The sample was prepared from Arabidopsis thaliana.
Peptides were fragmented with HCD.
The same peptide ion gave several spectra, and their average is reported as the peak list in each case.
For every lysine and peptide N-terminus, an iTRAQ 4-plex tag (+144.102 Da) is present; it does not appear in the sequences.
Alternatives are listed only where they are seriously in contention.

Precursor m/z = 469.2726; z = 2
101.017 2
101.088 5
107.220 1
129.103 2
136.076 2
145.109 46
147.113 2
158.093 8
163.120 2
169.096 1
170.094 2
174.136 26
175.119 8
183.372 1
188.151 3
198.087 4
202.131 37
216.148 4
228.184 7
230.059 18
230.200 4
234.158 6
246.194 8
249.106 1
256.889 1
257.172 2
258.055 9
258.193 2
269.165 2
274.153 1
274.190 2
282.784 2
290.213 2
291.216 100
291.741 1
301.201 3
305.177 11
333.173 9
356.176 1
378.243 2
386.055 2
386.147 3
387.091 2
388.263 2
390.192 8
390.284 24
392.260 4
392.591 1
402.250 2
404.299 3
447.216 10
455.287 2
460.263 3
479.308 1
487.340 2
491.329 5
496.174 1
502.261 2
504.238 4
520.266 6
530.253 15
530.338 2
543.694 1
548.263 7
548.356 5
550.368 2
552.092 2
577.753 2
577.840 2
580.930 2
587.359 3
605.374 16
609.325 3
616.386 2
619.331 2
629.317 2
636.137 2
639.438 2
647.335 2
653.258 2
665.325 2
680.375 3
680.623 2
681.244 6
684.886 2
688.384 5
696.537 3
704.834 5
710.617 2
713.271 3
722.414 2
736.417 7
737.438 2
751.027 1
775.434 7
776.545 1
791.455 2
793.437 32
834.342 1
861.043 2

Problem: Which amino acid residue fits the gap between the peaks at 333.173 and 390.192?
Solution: The residue matching the gap of 57.019 is glycine (G), residue mass 57.021.

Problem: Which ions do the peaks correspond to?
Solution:
y1 +K 291.216
y2 +V 390.284
y3 +T 491.329
y4 +G 548.356
y5 +G 605.374
y6 +M 736.417
b1 +G 202.131
b2 +M 333.173
b3 +G 390.192
b4 +G 447.216
b5 +T 548.263
b6 +V 647.335
y1-17 274.190
y4-18 530.338
y5-18 587.359
b5-18 530.253
b6-18 629.317
a1 174.136
a2 305.177
a5 520.266
a6 619.331
prec-18(2+) 460.263
cleaved tag 145.109

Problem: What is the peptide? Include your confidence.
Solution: GMGGTVK
Posterior probability: 0.99